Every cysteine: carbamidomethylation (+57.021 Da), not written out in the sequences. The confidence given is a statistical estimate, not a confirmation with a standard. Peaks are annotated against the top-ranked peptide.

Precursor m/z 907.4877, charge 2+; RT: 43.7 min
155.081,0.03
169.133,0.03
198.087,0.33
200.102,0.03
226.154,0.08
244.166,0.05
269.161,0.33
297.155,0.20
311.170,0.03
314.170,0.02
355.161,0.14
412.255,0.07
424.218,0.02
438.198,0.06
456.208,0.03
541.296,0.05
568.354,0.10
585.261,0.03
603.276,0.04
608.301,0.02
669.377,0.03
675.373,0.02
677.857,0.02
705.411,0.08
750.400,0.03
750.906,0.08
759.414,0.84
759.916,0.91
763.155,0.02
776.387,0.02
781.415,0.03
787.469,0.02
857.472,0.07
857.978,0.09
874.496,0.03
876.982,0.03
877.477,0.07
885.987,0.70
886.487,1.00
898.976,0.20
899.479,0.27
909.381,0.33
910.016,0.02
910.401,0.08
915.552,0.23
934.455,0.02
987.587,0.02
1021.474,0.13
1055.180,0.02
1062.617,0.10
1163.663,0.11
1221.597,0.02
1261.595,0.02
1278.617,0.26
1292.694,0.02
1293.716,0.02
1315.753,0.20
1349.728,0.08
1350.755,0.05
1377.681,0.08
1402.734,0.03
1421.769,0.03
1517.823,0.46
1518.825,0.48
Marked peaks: 244.166 -> y2; 412.255 -> y4; 568.354 -> y5; 705.411 -> y6; 915.552 -> y8; 1062.617 -> y9; 1163.663 -> y10; 1292.694 -> y11; 1349.728 -> y12; 675.373 -> y12(2+); 1517.823 -> y14; 759.414 -> y14(2+); 857.472 -> y16(2+); 198.087 -> b2; 297.155 -> b3; 1402.734 -> b13; 750.400 -> b14(2+); 226.154 -> y2-H2O; 750.906 -> y14-NH3(2+); 269.161 -> a3; 898.976 -> p-NH3(2+); 355.161 -> internal PAGE; 456.208 -> internal PAGET; 603.276 -> internal PAGETF; 759.916 -> y14(2+) isotope; 857.978 -> y16(2+) isotope; 899.479 -> p-NH3(2+) isotope; 1518.825 -> y14 isotope
Assignment: [+43.0058]-GPVPAGETFPIHRPAPK (confidence 0.85); another sequence or form (confidence 0.15)
Molecular formula: C83H128N24O22; Calculated monoisotopic mass: 1812.9635 Da; Matched intensity: 60%; Bond coverage: 13 of 16; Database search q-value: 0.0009; Protein: ATP synthase subunit beta (atpD, P26527); Location: 112-128; Measured neutral mass: 1812.961 Da; Residues the ladder does not order: P4-A5, P10-I11, P16-K17

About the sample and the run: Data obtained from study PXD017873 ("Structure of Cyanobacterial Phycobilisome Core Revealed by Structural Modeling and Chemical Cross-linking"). The sample analysed here came from Synechocystis sp. PCC 6803 substr. GT-S. Conditions of this sample: treatment: BS3 chemical cross-linking. Digest: trypsin. The instrument used was Q Exactive HF.